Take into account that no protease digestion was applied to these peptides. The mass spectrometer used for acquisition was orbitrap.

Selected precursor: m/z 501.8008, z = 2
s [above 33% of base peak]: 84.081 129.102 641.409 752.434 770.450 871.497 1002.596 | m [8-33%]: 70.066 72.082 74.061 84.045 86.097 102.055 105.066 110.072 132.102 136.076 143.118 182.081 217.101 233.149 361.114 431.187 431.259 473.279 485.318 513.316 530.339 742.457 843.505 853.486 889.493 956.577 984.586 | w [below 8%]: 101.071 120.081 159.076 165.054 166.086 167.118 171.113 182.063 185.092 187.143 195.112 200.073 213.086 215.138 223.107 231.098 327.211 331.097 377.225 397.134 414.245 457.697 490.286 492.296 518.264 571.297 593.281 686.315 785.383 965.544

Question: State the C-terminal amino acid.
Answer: L/I, leucine or isoleucine.

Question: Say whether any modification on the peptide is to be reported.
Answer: None.

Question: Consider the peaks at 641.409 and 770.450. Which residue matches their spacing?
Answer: A residue mass of 129.043, that of glutamate (E), matches the observed gap of 129.041.

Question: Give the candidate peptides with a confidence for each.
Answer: AVRSVKETL [firm]

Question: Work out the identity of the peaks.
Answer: {"132.10": "y1+", "233.15": "y2+", "490.29": "y4+", "171.11": "b2+", "327.21": "b3+", "414.25": "b4+", "513.32": "b5+", "641.41": "b6+", "770.45": "b7+", "871.50": "b8+", "215.14": "y2-H2O+", "752.43": "b7-H2O+", "853.49": "b8-H2O+", "143.12": "a2+", "485.32": "a5+", "742.46": "a7+", "843.51": "a8+", "1002.60": "prec+", "72.08": "imm. V", "74.06": "imm. T", "84.05": "imm. E-H2O", "84.08": "imm. K-NH3", "86.10": "imm. L/I", "102.06": "imm. E"}

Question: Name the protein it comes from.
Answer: Mitochondrial ubiquitin ligase activator of NFKB 1 (MUL1, Q969V5), residues 71 to 79.

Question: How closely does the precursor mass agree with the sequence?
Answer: Theory gives m/z 501.8007; the error is then +0.1 ppm.

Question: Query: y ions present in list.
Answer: y1, y2 and y4.

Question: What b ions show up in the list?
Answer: b2, b3, b4, b5, b6, b7 and b8.